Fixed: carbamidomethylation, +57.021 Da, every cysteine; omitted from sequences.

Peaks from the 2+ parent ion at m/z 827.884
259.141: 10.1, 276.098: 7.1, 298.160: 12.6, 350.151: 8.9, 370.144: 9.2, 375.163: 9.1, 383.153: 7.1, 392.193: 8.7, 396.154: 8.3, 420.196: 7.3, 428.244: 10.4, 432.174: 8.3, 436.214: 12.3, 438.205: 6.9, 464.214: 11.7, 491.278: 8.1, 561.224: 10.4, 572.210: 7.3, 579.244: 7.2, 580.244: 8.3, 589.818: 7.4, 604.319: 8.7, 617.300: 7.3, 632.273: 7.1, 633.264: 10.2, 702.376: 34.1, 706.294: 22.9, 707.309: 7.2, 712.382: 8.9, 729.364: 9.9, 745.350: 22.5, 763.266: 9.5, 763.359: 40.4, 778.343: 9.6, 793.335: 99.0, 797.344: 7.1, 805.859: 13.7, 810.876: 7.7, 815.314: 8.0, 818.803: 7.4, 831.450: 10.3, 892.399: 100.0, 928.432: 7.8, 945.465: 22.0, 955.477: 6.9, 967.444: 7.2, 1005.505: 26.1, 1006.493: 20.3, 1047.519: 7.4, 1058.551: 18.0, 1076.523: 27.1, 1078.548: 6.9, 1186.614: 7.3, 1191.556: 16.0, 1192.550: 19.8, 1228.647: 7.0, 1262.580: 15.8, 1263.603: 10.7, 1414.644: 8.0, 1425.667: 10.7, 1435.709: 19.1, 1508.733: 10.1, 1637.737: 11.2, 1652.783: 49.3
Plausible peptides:
* FGSTADALVSDDEATR [probable, 90%]
Elemental formula: C68H107N19O29
Theoretical neutral mass: 1653.7482 Da
Protein: Transport and Golgi organization protein 1 homolog (Mia3, Q8BI84)
Observed mass: 1653.753 Da
Stretches of unproven order: F1-T4, A7-L8, D11-R16
Peak labels: y6 at 706.294; y7 at 793.335; y8 at 892.399; y10 at 1076.523; y11 at 1191.556; y12 at 1262.580; b5 at 464.214; b6 at 579.244; b8 at 763.359; y2-NH3 at 259.141; b4-H2O at 375.163; b6-H2O at 561.224; b7-H2O at 632.273; b8-H2O at 745.350; y11 iso1 at 1192.550

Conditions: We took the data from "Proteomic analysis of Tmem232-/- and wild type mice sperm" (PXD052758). Sample species: Mus musculus. The sample: material: sperm from caudal epididymis; time: 8 weeks old; multiplexed genotypes: Tmem232 knockout and wild type. Proteolysis was carried out with trypsin. Spectrometer: timsTOF Pro. Note that fragments of known charge are reported as if singly charged.